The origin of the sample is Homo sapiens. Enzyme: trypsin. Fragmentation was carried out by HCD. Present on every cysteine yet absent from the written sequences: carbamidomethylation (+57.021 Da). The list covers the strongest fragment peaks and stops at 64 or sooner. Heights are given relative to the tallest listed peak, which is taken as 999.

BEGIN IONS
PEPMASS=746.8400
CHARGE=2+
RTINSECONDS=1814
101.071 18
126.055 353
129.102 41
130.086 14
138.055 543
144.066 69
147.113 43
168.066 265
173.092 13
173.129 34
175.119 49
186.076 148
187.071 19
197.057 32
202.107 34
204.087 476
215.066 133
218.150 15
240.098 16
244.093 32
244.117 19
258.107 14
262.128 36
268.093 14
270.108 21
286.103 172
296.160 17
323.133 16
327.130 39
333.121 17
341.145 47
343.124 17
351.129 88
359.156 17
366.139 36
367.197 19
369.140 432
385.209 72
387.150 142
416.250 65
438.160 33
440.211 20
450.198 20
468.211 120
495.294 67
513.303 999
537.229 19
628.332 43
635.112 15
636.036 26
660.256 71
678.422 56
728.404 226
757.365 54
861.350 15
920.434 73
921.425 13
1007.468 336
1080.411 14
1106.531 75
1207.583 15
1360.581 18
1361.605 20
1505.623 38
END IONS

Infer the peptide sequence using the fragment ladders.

With a charge of 2+, the precursor at m/z 746.8400 amounts to 1491.665 Da as a neutral molecule.

The y series goes from the C-terminus, and its starting value is water plus a proton (19.018):
y1 147.113: +128.095 = K
y2 218.150: +71.037 = A
y4 416.250: +198.100 = maybe P + T; order not shown
y5 513.303: +97.053 = P
y6 628.332: +115.029 = D
y7 757.365: +129.033 = E
y8 920.434: +163.069 = Y
y9 1007.468: +87.034 = S
y10 1106.531: +99.063 = V
y11 1207.583: +101.052 = T
Step from the last y ion to MH+: 285.09 = a gap (residues unknown)

b ions in order from the N-terminus, measured from a proton (1.007):
b? 215.066: +214.059 = a gap (residues unknown)
b? 286.103: +71.037 = A
b? 387.150: +101.047 = T

Partial sequence: <gap 214.059>ATVSYEDP<gap 198.100>AK.

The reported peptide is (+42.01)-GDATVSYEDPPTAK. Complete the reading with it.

214.059 Da is (+42.01)-GD, whose residues add up to 214.059.
198.100 Da is PT, whose residues add up to 198.100.
Peptide mass: 1491.673 Da (calculated).

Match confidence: 0.90
Peak assignments: 513.303 -> y5 | 369.140 -> b4-H2O | 1007.468 -> y9 | 286.103 -> b3 | 387.150 -> b4 | 215.066 -> b2 | 468.211 -> b5-H2O | 1106.531 -> y10 | 920.434 -> y8 | 495.294 -> y5-H2O | 416.250 -> y4 | 757.365 -> y7 | 147.113 -> y1 | 628.332 -> y6 | 129.102 -> y1-H2O | 197.057 -> b2-H2O | 367.197 -> internal PPTA | 187.071 -> a2 | 296.160 -> internal PPT | 359.156 -> a4 | 1207.583 -> y11 | 218.150 -> y2 | 130.086 -> y1-NH3 | 258.107 -> a3 | 268.093 -> b3-H2O | 173.092 -> internal AT